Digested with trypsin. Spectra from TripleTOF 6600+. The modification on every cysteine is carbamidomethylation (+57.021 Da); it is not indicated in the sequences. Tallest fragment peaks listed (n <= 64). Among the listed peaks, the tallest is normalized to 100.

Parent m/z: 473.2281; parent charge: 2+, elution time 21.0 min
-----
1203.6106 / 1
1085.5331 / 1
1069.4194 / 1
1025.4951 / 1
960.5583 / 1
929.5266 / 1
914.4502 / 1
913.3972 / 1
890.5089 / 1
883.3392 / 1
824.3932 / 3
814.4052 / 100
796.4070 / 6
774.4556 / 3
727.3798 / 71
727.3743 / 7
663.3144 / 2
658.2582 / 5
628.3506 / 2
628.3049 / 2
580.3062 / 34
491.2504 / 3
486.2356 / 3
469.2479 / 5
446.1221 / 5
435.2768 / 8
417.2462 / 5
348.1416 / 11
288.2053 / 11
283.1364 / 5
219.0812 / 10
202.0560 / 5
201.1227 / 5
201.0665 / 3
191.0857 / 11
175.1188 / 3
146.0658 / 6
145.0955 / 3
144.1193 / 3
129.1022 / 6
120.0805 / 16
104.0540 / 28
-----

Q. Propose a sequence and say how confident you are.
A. MSFYEIR
Chance of being right: 0.99
Alternatives: -

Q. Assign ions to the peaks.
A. 104.0540 is imm. M; 120.0805 is imm. F; 175.1188 is y1; 191.0857 is a2; 201.0665 is b2-H2O; 219.0812 is b2; 288.2053 is y2; 348.1416 is b3-H2O; 417.2462 is y3; 580.3062 is y4; 658.2582 is b5; 727.3798 is y5; 796.4070 is y6-H2O; 814.4052 is y6

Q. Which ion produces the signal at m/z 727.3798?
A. m/z 727.3798 is due to y5, that is, the last 5 residues (FYEIR), charge 1+.

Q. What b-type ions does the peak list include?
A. b2 and b5.

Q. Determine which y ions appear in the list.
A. y1, y2, y3, y4, y5 and y6.

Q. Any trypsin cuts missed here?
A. No missed cleavages.